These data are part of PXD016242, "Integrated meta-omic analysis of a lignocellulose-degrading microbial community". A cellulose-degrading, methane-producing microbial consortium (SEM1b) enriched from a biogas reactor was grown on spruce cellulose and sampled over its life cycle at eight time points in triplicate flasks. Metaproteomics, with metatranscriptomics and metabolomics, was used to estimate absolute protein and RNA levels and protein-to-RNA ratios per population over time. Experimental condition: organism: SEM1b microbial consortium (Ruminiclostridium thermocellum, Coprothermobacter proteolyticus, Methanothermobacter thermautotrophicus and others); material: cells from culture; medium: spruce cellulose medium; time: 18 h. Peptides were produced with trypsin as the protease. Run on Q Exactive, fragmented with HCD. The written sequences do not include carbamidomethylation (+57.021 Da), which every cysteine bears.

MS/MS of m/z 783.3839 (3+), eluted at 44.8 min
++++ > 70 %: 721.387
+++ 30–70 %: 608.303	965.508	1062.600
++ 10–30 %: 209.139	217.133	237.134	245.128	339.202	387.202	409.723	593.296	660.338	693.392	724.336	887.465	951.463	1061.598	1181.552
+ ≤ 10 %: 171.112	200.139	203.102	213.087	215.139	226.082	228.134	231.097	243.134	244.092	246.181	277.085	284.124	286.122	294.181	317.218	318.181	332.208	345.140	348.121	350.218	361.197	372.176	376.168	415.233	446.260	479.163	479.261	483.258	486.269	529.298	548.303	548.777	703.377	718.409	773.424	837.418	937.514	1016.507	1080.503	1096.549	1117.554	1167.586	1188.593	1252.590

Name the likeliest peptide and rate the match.
HVLEELPFMATENIMM(+15.99)EAVK - very likely, 95%

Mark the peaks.
ion	m/z
internal AV	171.112
internal NI-CO	200.139
internal TE-CO	203.102
a2	209.139
internal TE-H2O	213.087
internal LE-CO	215.139
internal PF-CO	217.133
internal EN-H2O	226.082
internal NI	228.134
internal TE	231.097
b2	237.134
internal LE	243.134
internal EN	244.092
internal PF	245.128
y2	246.181
internal M(+15.99)E	277.085
y3	317.218
b3-H2O	332.208
internal TEN	345.140
internal M(+15.99)EA	348.121
b3	350.218
b6^2	361.197
internal LEE	372.176
internal PFM	376.168
b7^2	409.723
y4	446.260
internal MM(+15.99)EA	479.163
b4	479.261
b8^2	483.258
y5-CH4SO	529.298
b9^2	548.777
y5	593.296
b5	608.303
y6-CH4SO	660.338
a6	693.392
b6-H2O	703.377
b6	721.387
y6	724.336
y7-CH4SO	773.424
y7	837.418
y8-CH4SO	887.465
a8	937.514
y8	951.463
b8	965.508
y9-CH4SO	1016.507
y9	1080.503
b9	1096.549
y10-CH4SO	1117.554
b10	1167.586
y10	1181.552
y11-CH4SO	1188.593
y11	1252.590